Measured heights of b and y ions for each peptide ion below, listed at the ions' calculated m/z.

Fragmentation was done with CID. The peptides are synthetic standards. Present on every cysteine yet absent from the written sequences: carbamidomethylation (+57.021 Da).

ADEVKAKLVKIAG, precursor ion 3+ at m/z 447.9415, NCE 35
147.08 (rel. int. 3) [y2+]
187.07 (rel. int. 26) [b2+]
244.17 (rel. int. 2) [y5++]
260.16 (rel. int. 4) [y3+]
300.71 (rel. int. 26) [y6++]
307.66 (rel. int. 1) [b6++]
316.11 (rel. int. 7) [b3+]
364.76 (rel. int. 9) [y7++]
371.71 (rel. int. 5) [b7++]
388.26 (rel. int. 26) [y4+]
400.27 (rel. int. 10) [y8++]
415.18 (rel. int. 13) [b4+]
428.25 (rel. int. 22) [b8++]
464.32 (rel. int. 27) [y9++]
477.78 (rel. int. 4) [b9++]
487.32 (rel. int. 34) [y5+]
513.86 (rel. int. 82) [y10++]
541.83 (rel. int. 15) [b10++]
543.28 (rel. int. 4) [b5+]
578.38 (rel. int. 100) [y11++]
598.37 (rel. int. 35) [b11++]
600.41 (rel. int. 23) [y6+]
614.31 (rel. int. 10) [b6+]
633.89 (rel. int. 16) [b12++]
635.89 (rel. int. 60) [y12++]
728.50 (rel. int. 3) [y7+]
742.41 (rel. int. 12) [b7+]
799.54 (rel. int. 4) [y8+]

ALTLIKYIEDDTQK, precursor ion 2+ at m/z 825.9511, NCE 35
275.17 (rel. int. 1) [y2+]
286.18 (rel. int. 8) [b3+]
376.22 (rel. int. 15) [y3+]
399.26 (rel. int. 20) [b4+]
424.70 (rel. int. 2) [y7++]
491.25 (rel. int. 33) [y4+]
512.34 (rel. int. 16) [b5+]
570.28 (rel. int. 6) [y9++]
580.83 (rel. int. 2) [b10++]
606.27 (rel. int. 24) [y5+]
626.82 (rel. int. 4) [y10++]
638.35 (rel. int. 3) [b11++]
640.44 (rel. int. 2) [b6+]
683.37 (rel. int. 10) [y11++]
688.87 (rel. int. 2) [b12++]
733.89 (rel. int. 27) [y12++]
735.32 (rel. int. 28) [y6+]
752.90 (rel. int. 2) [b13++]
790.43 (rel. int. 4) [y13++]
803.50 (rel. int. 30) [b7+]
848.40 (rel. int. 27) [y7+]
916.59 (rel. int. 22) [b8+]
1011.46 (rel. int. 100) [y8+]
1045.63 (rel. int. 19) [b9+]
1139.56 (rel. int. 84) [y9+]
1160.66 (rel. int. 32) [b10+]
1252.64 (rel. int. 20) [y10+]
1275.68 (rel. int. 28) [b11+]
1365.73 (rel. int. 4) [y11+]
1376.73 (rel. int. 4) [b12+]
1466.77 (rel. int. 3) [y12+]
1504.79 (rel. int. 5) [b13+]

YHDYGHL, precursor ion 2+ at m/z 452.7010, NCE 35
269.16 (rel. int. 5) [y2+]
301.13 (rel. int. 90) [b2+]
302.64 (rel. int. 12) [y5++]
326.18 (rel. int. 5) [y3+]
371.17 (rel. int. 93) [y6++]
387.15 (rel. int. 85) [b6++]
416.16 (rel. int. 15) [b3+]
489.25 (rel. int. 18) [y4+]
579.22 (rel. int. 2) [b4+]
604.27 (rel. int. 100) [y5+]
636.24 (rel. int. 6) [b5+]
741.33 (rel. int. 4) [y6+]
773.30 (rel. int. 8) [b6+]

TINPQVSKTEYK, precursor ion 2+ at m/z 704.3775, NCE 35
215.14 (rel. int. 3) [b2+]
310.18 (rel. int. 17) [y2+]
329.18 (rel. int. 9) [b3+]
426.23 (rel. int. 1) [b4+]
439.22 (rel. int. 2) [y3+]
491.76 (rel. int. 2) [y8++]
540.27 (rel. int. 42) [y4+]
554.29 (rel. int. 2) [b5+]
597.31 (rel. int. 100) [y10++]
631.32 (rel. int. 2) [b11++]
653.36 (rel. int. 7) [b6+]
668.36 (rel. int. 11) [y5+]
755.39 (rel. int. 18) [y6+]
854.46 (rel. int. 12) [y7+]
982.52 (rel. int. 2) [y8+]
1079.57 (rel. int. 59) [y9+]
1098.58 (rel. int. 20) [b10+]
1193.62 (rel. int. 14) [y10+]
1261.64 (rel. int. 5) [b11+]

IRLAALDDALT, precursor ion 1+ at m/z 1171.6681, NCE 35
454.31 (rel. int. 1) [b4+]
525.35 (rel. int. 1) [b5+]
638.43 (rel. int. 3) [b6+]
753.46 (rel. int. 60) [b7+]
868.49 (rel. int. 100) [b8+]
939.53 (rel. int. 5) [b9+]
1052.61 (rel. int. 20) [b10+]
1058.58 (rel. int. 1) [y10+]

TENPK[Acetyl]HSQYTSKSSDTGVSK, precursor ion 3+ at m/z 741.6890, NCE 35
231.10 (rel. int. 6) [b2+]
234.14 (rel. int. 3) [y2+]
246.14 (rel. int. 1) [y5++]
333.21 (rel. int. 1) [y3+]
345.14 (rel. int. 4) [b3+]
347.17 (rel. int. 1) [y7++]
375.18 (rel. int. 1) [b6++]
390.23 (rel. int. 2) [y4+]
442.19 (rel. int. 2) [b4+]
454.74 (rel. int. 5) [y9++]
482.73 (rel. int. 3) [b8++]
491.28 (rel. int. 35) [y5+]
498.25 (rel. int. 3) [y10++]
548.78 (rel. int. 2) [y11++]
564.26 (rel. int. 4) [b9++]
606.31 (rel. int. 4) [y6+]
612.30 (rel. int. 6) [b5+]
614.78 (rel. int. 4) [b10++]
630.31 (rel. int. 7) [y12++]
658.30 (rel. int. 3) [b11++]
693.34 (rel. int. 9) [y7+]
694.34 (rel. int. 7) [y13++]
722.35 (rel. int. 8) [b12++]
749.36 (rel. int. 1) [b6+]
765.86 (rel. int. 6) [b13++]
780.37 (rel. int. 29) [y8+]
806.38 (rel. int. 24) [y15++]
809.38 (rel. int. 2) [b14++]
836.39 (rel. int. 3) [b7+]
866.89 (rel. int. 28) [b15++]
891.44 (rel. int. 7) [y16++]
908.47 (rel. int. 6) [y9+]
917.42 (rel. int. 2) [b16++]
939.96 (rel. int. 100) [y17++]
945.93 (rel. int. 2) [b17++]
964.45 (rel. int. 5) [b8+]
995.50 (rel. int. 12) [y10+]
996.98 (rel. int. 52) [y18++]
1038.98 (rel. int. 8) [b19++]
1061.51 (rel. int. 2) [y19++]
1096.55 (rel. int. 5) [y11+]
1127.51 (rel. int. 8) [b9+]
1228.56 (rel. int. 4) [b10+]
1259.61 (rel. int. 2) [y12+]
1315.59 (rel. int. 3) [b11+]
1474.70 (rel. int. 1) [y14+]
1530.72 (rel. int. 1) [b13+]

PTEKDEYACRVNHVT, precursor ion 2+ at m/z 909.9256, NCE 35
356.19 (rel. int. 2) [y3+]
456.25 (rel. int. 3) [b4+]
470.24 (rel. int. 2) [y4+]
569.30 (rel. int. 1) [y5+]
571.27 (rel. int. 5) [b5+]
624.79 (rel. int. 2) [y10++]
675.31 (rel. int. 2) [b11++]
682.31 (rel. int. 2) [y11++]
700.31 (rel. int. 4) [b6+]
725.41 (rel. int. 4) [y6+]
732.33 (rel. int. 2) [b12++]
746.35 (rel. int. 10) [y12++]
800.86 (rel. int. 42) [b13++]
810.88 (rel. int. 7) [y13++]
850.40 (rel. int. 100) [b14++]
861.40 (rel. int. 4) [y14++]
863.38 (rel. int. 5) [b7+]
885.44 (rel. int. 6) [y7+]
934.42 (rel. int. 3) [b8+]
956.47 (rel. int. 7) [y8+]
1094.45 (rel. int. 3) [b9+]
1119.54 (rel. int. 7) [y9+]
1248.58 (rel. int. 14) [y10+]
1250.55 (rel. int. 3) [b10+]
1349.62 (rel. int. 6) [b11+]
1363.61 (rel. int. 6) [y11+]
1463.66 (rel. int. 8) [b12+]
1491.70 (rel. int. 2) [y12+]

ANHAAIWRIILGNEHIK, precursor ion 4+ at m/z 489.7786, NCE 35
147.11 (rel. int. 3) [y1+]
186.09 (rel. int. 7) [b2+]
199.13 (rel. int. 5) [y3++]
260.20 (rel. int. 8) [y2+]
307.50 (rel. int. 3) [b8+++]
320.67 (rel. int. 7) [y5++]
323.15 (rel. int. 10) [b3+]
345.19 (rel. int. 3) [b9+++]
349.19 (rel. int. 15) [y6++]
382.70 (rel. int. 3) [b7++]
394.18 (rel. int. 5) [b4+]
397.26 (rel. int. 17) [y3+]
398.24 (rel. int. 7) [y10+++]
405.73 (rel. int. 12) [y7++]
439.59 (rel. int. 8) [b12+++]
460.75 (rel. int. 10) [b8++]
462.27 (rel. int. 5) [y8++]
465.22 (rel. int. 8) [b5+]
477.61 (rel. int. 7) [b13+++]
497.96 (rel. int. 7) [y12+++]
517.29 (rel. int. 62) [b9++]
518.81 (rel. int. 10) [y9++]
521.64 (rel. int. 10) [y13+++]
526.30 (rel. int. 12) [y4+]
545.32 (rel. int. 25) [y14+++]
566.31 (rel. int. 32) [b15+++]
573.83 (rel. int. 33) [b10++]
578.30 (rel. int. 5) [b6+]
591.01 (rel. int. 100) [y15+++]
596.86 (rel. int. 3) [y10++]
604.00 (rel. int. 23) [b16+++]
629.02 (rel. int. 8) [y16+++]
630.37 (rel. int. 15) [b11++]
640.34 (rel. int. 12) [y5+]
658.88 (rel. int. 18) [b12++]
689.90 (rel. int. 25) [y11++]
697.36 (rel. int. 35) [y6+]
715.90 (rel. int. 7) [b13++]
746.44 (rel. int. 13) [y12++]
780.43 (rel. int. 10) [b14++]
781.96 (rel. int. 5) [y13++]
810.45 (rel. int. 8) [y7+]
817.48 (rel. int. 2) [y14++]
848.96 (rel. int. 3) [b15++]

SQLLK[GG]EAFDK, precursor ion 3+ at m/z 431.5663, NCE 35
147.11 (rel. int. 4) [y1+]
216.10 (rel. int. 37) [b2+]
240.63 (rel. int. 2) [y4++]
262.14 (rel. int. 7) [y2+]
305.15 (rel. int. 2) [y5++]
329.18 (rel. int. 30) [b3+]
342.71 (rel. int. 12) [b5++]
407.23 (rel. int. 10) [b6++]
409.21 (rel. int. 40) [y3+]
426.22 (rel. int. 12) [y6++]
442.27 (rel. int. 18) [b4+]
442.75 (rel. int. 12) [b7++]
480.25 (rel. int. 30) [y4+]
482.76 (rel. int. 45) [y7++]
516.28 (rel. int. 15) [b8++]
539.30 (rel. int. 100) [y8++]
573.79 (rel. int. 4) [b9++]
603.33 (rel. int. 3) [y9++]
609.29 (rel. int. 31) [y5+]
684.40 (rel. int. 2) [b5+]
813.45 (rel. int. 1) [b6+]
851.43 (rel. int. 3) [y6+]